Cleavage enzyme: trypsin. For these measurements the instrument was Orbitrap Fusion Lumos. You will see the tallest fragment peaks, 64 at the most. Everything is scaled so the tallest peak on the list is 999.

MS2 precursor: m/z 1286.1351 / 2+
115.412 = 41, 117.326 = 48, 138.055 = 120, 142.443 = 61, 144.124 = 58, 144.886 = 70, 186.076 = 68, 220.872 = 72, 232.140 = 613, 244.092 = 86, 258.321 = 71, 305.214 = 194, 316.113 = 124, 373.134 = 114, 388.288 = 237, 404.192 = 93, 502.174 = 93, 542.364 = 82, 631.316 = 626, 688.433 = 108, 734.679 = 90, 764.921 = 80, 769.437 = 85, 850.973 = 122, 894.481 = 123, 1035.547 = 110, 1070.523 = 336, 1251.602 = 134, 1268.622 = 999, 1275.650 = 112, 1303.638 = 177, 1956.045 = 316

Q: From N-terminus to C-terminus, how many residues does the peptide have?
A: Number of residues: 22.

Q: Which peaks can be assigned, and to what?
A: 232.140 y2 | 404.192 y4 | 631.316 y6 | 1070.523 y10 | 1268.622 y12 | 850.973 y13^2 | 894.481 y14^2 | 1956.045 y16 | 1035.547 y17^2 | 316.113 b3 | 373.134 b4 | 502.174 b5 | 1303.638 b10 | 1251.602 y12-17 | 1275.650 a10 | 244.092 int. EN | 688.433 int. PASK[TMTpro] | 305.214 cleaved tag

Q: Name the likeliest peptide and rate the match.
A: [Acetyl]-SGEGENPASK[TMTpro]PTPVQDVQGDGR (0.99)

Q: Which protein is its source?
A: Platelet-activating factor acetylhydrolase IB subunit alpha1 (Pafah1b3, Q61205), residues 2 to 23.